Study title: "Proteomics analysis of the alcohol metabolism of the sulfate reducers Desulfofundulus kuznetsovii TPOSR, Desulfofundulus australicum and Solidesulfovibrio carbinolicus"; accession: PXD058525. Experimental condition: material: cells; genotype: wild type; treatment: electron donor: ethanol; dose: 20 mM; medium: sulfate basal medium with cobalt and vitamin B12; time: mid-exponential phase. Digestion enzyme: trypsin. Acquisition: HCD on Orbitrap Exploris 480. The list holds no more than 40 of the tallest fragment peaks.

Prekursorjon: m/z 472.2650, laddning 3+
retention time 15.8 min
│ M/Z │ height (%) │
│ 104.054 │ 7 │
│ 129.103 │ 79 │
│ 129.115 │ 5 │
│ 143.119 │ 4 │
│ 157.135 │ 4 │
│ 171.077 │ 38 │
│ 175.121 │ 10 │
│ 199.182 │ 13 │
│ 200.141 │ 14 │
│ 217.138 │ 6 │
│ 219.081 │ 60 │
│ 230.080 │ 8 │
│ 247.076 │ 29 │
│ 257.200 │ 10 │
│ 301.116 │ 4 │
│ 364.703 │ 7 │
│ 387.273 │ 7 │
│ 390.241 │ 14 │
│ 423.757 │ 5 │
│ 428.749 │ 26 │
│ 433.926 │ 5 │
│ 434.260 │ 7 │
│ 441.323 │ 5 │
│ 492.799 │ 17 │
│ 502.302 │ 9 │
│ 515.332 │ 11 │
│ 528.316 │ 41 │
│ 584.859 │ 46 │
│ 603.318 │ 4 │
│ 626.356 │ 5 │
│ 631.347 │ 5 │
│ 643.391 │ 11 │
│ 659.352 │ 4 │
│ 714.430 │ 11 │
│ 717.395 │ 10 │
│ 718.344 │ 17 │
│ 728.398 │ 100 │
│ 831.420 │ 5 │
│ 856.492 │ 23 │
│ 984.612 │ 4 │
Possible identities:
- DMLAKKPEDVIR, firm, 99%
Formula: C61H107N17O19S; Mass error: +5.8 ppm; Matched intensity: 65%; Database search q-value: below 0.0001; Protein: Large ribosomal subunit protein uL13 (rplM, A0A4P6HM15); Location: 91-102; Precursor neutral mass: 1413.773 Da
Assigned peaks: M immonium (104.054); R immonium (129.115); y1 (175.121); int. AK (200.141); a2 (219.081); b2 (247.076); int. KK (257.200); y6^2 (364.703); y3 (387.273); y10^3 (390.241); y7^2 (428.749); y11^3 (433.926); y11^3 13C (434.260); int. LAKK (441.323); y8^2 (492.799); y4 (502.302); y9^2 (528.316); y10^2 (584.859); y5 (631.347); y6 (728.398); y7 (856.492)